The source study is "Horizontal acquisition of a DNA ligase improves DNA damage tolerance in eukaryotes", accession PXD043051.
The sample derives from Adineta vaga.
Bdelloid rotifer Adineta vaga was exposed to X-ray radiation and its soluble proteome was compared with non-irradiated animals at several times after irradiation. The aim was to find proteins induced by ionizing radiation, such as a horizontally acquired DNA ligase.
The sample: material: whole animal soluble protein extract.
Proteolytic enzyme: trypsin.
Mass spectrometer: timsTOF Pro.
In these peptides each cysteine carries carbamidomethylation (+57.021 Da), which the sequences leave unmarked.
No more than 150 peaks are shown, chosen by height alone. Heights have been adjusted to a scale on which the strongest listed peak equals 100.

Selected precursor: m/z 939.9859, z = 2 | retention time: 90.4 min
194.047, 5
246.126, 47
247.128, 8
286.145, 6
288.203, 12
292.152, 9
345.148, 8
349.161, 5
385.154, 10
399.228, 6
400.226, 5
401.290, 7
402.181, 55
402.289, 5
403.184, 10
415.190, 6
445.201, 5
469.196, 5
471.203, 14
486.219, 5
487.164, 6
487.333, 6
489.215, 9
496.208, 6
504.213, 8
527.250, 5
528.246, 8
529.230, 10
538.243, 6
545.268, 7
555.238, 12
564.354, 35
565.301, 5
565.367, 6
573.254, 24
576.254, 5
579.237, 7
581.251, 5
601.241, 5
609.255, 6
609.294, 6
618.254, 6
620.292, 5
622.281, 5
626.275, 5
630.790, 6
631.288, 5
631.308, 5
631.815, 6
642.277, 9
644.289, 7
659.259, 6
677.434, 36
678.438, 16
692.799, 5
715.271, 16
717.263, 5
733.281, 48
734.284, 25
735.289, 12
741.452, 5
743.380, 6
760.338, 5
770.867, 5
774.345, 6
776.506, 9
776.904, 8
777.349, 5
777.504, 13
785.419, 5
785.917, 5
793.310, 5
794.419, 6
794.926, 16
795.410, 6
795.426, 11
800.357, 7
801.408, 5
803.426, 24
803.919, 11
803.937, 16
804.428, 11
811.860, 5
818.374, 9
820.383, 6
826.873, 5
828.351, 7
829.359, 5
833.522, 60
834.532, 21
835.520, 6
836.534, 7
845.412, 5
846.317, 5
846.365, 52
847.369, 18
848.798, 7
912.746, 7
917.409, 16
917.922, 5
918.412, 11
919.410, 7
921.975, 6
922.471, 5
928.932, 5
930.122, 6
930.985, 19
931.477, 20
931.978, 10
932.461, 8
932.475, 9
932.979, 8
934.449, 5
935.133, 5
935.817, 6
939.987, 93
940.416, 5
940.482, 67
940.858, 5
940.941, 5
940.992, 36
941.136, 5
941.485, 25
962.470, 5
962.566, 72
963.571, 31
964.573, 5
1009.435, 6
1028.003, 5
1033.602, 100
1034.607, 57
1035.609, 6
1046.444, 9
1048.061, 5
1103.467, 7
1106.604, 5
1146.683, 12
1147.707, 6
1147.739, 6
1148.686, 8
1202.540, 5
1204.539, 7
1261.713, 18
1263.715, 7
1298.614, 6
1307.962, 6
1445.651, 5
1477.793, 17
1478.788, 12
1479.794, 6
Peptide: CIQSEDIAEGVLYIIR
Match confidence: confident
Also possible: none found
PTMs: only the fixed ones
Formula: C82H135N21O27S
Calculated mass: 1877.9557 Da
Precursor mass error: +0.8 ppm
Bonds covered: 13 of 15
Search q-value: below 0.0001
Precursor neutral mass: 1877.957 Da
Order not shown by the fragments: C1-I2, I15-R16
Annotation: 288.20 (y2) | 401.29 (y3) | 564.35 (y4) | 677.43 (y5) | 776.51 (y6) | 833.52 (y7) | 962.57 (y8) | 1033.60 (y9) | 1146.68 (y10) | 1261.71 (y11) | 1477.79 (y13) | 803.43 (y14^2+) | 402.18 (b3) | 489.22 (b4) | 618.25 (b5) | 733.28 (b6) | 846.37 (b7) | 917.41 (b8) | 1046.44 (b9) | 1103.47 (b10) | 1202.54 (b11) | 794.42 (y14-H2O^2+) | 385.15 (b3-NH3) | 471.20 (b4-H2O) | 715.27 (b6-H2O) | 828.35 (b7-H2O) | 246.13 (a2) | 818.37 (a7) | 930.99 (precursor-H2O^2+) | 939.99 (precursor^2+) | 247.13 (a2 isotope) | 403.18 (b3 isotope) | 678.44 (y5 isotope) | 734.28 (b6 isotope) | 735.29 (b6 2nd isotope) | 829.36 (b7-H2O isotope) | 834.53 (y7 isotope) | 847.37 (b7 isotope) | 918.41 (b8 isotope) | 919.41 (b8 2nd isotope) | 940.48 (precursor^2+ isotope) | 940.99 (precursor^2+ 2nd isotope) | 941.49 (precursor^2+ 3rd isotope) | 963.57 (y8 isotope) | 964.57 (y8 2nd isotope) | 1034.61 (y9 isotope) | 1035.61 (y9 2nd isotope) | 1478.79 (y13 isotope) | 1479.79 (y13 2nd isotope)